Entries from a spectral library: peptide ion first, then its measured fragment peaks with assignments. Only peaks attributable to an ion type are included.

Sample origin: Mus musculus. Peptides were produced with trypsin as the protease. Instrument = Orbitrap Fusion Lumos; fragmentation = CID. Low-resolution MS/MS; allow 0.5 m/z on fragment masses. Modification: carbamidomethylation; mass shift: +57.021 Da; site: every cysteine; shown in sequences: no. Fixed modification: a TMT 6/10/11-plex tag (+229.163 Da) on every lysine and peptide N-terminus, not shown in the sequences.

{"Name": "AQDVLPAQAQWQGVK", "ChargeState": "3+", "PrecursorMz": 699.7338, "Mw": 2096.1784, "peak_list": [[756.3,999,"b5"],[719.3,994,"b11(2+)"],[861.3,872,"b14(2+)"],[532.4,743,"y3"],[376.3,685,"y1"],[811.8,582,"b13(2+)"],[660.4,394,"y4"],[562.2,293,"b9(2+)"],[671.3,259,"y10(2+)"],[846.4,250,"y5"],[475.4,187,"y2"],[643.2,149,"b4"],[847.4,113,"y5 isotope"],[1045.6,101,"y7"],[523.3,85,"y7(2+)"],[757.3,81,"b5 isotope"],[423.8,73,"y5(2+)"],[783.5,65,"b12(2+)"]]}
Posterior probability: 0.99